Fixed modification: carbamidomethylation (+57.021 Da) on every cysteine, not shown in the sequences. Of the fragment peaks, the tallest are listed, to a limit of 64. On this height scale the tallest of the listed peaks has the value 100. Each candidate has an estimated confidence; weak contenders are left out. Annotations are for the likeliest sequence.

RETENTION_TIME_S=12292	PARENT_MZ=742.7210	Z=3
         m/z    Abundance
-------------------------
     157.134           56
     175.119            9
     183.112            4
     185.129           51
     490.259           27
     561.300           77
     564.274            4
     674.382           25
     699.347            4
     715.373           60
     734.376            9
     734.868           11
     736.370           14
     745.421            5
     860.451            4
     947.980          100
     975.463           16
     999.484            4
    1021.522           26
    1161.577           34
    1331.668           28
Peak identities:
175.119: y1
490.259: y4
561.300: y5
674.382: y6
745.421: y7
860.451: y8
975.463: y9
1161.577: y11
1331.668: y13
734.868: y14^2
947.980: y18^2
1021.522: y19^2
185.129: b2
157.134: a2
564.274: internal PSELH
Candidate peptides:
  ALFPSELHGISVDDAIASVER | almost certain
Modifications: none
Elemental formula: C98H156N26O33
Theoretical neutral mass: 2225.1328 Da
Precursor mass error: +3.8 ppm
Cleavages seen: 12 of 20
Protein match: 5-aminovalerate aminotransferase DavT (davT, Q88RB9)
Residues: 170-190
Species: Pseudomonas putida
Order taken from the database: A1-L2, P4-L7, G9-I10, S11-V12, S18-E20

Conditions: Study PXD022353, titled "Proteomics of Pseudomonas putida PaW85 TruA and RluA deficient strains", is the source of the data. The sample was prepared from Pseudomonas putida KT2440. Recorded for this sample: strain: PaW85 (KT2440 isogenic); material: whole cells; genotype: wild type; medium: M9 glucose + casamino acids; time: mid-log phase. The proteins underwent trypsin digestion. Measured on LTQ Orbitrap XL.